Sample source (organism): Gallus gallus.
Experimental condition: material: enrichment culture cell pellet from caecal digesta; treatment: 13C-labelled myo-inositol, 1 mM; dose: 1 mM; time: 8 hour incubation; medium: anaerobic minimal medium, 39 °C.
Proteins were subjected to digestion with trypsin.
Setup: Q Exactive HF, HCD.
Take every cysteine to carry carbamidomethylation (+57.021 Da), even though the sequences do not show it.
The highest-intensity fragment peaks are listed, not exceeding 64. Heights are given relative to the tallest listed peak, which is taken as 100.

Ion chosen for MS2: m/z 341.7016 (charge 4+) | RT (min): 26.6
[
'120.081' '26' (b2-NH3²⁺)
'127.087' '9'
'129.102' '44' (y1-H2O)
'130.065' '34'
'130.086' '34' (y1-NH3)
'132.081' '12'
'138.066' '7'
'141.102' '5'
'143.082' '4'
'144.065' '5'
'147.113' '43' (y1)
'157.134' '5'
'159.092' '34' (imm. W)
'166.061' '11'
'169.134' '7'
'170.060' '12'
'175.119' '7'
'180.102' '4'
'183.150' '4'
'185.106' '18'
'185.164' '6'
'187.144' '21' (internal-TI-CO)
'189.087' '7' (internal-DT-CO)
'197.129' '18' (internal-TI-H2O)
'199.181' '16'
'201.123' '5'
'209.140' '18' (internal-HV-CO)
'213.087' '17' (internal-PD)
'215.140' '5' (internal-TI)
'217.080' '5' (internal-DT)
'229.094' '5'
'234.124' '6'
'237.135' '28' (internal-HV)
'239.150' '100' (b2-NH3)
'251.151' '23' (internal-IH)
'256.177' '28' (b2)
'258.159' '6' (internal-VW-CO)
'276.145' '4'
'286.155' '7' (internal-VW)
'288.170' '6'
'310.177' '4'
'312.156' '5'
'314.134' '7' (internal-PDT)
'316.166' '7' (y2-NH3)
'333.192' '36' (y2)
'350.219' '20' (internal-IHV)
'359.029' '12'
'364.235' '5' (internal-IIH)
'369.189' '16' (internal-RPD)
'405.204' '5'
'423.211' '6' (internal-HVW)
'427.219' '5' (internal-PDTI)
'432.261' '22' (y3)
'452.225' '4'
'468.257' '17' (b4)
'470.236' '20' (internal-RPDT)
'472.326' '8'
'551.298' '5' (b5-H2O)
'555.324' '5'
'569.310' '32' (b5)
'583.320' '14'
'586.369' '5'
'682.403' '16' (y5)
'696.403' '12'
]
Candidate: VRPDTIIHVWK 0.99
Modified residues: none | Chemical formula: C64H102N18O15 | Mass error: +0.1 ppm | Bonds covered: 7 of 10 | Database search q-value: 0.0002 | Order not shown by the fragments: V1-R2, P3-D4, I7-H8